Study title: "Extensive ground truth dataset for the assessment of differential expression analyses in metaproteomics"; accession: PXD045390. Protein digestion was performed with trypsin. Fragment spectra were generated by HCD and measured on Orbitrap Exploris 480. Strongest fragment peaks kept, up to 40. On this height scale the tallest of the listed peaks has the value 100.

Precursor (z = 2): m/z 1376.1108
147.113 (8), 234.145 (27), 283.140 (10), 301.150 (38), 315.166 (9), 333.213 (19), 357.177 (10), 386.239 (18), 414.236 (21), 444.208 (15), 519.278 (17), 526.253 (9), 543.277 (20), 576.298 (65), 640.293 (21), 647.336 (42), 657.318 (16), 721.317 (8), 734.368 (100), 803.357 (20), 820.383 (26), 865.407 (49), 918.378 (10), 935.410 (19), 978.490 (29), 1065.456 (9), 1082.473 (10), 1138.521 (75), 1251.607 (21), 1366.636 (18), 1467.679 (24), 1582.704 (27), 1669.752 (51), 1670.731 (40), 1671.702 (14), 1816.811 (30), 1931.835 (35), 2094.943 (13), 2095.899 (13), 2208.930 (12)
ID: VSNLENYDFSDTDIC[Carbamidomethyl]LMSAGGEVSK 99%
Modifications: carbamidomethylation on C15
Error: +0.7 ppm
Matched intensity: 91%
Precursor neutral mass: 2750.207 Da
Stretches of unproven order: V1-N3, G21-E22
Assignments:
- y1, 147.113
- y2, 234.145
- y3, 333.213
- y5, 519.278
- y6, 576.298
- y7, 647.336
- y8, 734.368
- y9, 865.407
- y10, 978.490
- y11, 1138.521
- y12, 1251.607
- y13, 1366.636
- y14, 1467.679
- y15, 1582.704
- y16, 1669.752
- y17, 1816.811
- y18, 1931.835
- y20, 2208.930
- b3, 301.150
- b4, 414.236
- b5, 543.277
- b6, 657.318
- b7, 820.383
- b8, 935.410
- b9, 1082.473
- b3-H2O, 283.140
- b5-NH3, 526.253
- b6-NH3, 640.293
- b7-NH3, 803.357
- b8-NH3, 918.378
- b9-NH3, 1065.456
- a4, 386.239
- internal-SNL, 315.166
- internal-NLE, 357.177
- internal-SNLE, 444.208